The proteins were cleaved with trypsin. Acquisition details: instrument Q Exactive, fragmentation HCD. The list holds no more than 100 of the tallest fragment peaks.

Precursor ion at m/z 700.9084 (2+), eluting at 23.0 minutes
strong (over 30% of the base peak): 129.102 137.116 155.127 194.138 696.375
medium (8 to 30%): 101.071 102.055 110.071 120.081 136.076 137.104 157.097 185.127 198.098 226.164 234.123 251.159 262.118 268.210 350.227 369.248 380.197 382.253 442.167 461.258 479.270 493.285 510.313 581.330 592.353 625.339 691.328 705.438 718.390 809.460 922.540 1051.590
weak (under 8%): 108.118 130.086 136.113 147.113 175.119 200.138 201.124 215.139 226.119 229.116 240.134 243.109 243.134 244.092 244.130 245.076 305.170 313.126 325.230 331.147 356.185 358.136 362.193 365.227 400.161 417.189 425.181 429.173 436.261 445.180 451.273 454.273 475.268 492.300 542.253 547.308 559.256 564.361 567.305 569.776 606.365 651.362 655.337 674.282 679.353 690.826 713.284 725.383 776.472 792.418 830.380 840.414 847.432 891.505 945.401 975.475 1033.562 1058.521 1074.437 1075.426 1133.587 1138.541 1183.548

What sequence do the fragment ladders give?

The precursor m/z of 700.9084 at charge 2+ translates to a neutral mass of 1399.802 Da.

y series, C-terminal end first, starting from the mass of water plus a proton (19.018):
y1 155.127: +136.109 = K(+8.01)
y2 268.210: +113.083 = L/I
y3 382.253: +114.043 = N
y4 510.313: +128.060 = Q
y5 625.339: +115.026 = D
y6 696.375: +71.036 = A
y7 809.460: +113.085 = L/I
y8 922.540: +113.080 = L/I
y9 1051.590: +129.050 = E
Remainder from the last y ion to MH+: 349.22 = residues left unassigned

The b ions, taken from the N-terminus, build up from a proton (1.007):
b ion 157.097: +156.090 = possibly R, or G + V (order not shown)
b ion 350.227: +193.130 = residues left unassigned
b ion 479.270: +129.043 = E
b ion 592.353: +113.083 = L/I
b ion 705.438: +113.085 = L/I
b ion 776.472: +71.034 = A
b ion 891.505: +115.033 = D

That gives [156.090 Da][193.130 Da]ELLADQNLK[+8.0142]; these steps do not settle the rest. I and L are not distinguished.

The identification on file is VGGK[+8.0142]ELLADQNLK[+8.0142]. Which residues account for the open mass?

156.090: VG, 156.090 by calculation
193.130: GK[+8.0142], 193.131 by calculation
Its calculated mass is 1399.801 Da, and the precursor gives 1399.802.

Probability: 0.99
Identified fragments: 101.071 immonium Q, 102.055 immonium E, 129.102 a2, 137.116 y1-H2O, 155.127 y1, 157.097 b2, 251.159 int(GGK[+8.0142]), 268.210 y2, 350.227 b4, 358.136 int(DQN), 365.227 y3-NH3, 382.253 y3, 429.173 int(ADQN), 436.261 int(GK[+8.0142]EL), 451.273 a5, 461.258 b5-H2O, 479.270 b5, 492.300 y4-H2O, 493.285 y4-NH3, 510.313 y4, 564.361 a6, 567.305 b11²⁺, 592.353 b6, 625.339 y5, 679.353 y6-NH3, 696.375 y6, 705.438 b7, 776.472 b8, 809.460 y7, 891.505 b9, 922.540 y8, 1051.590 y9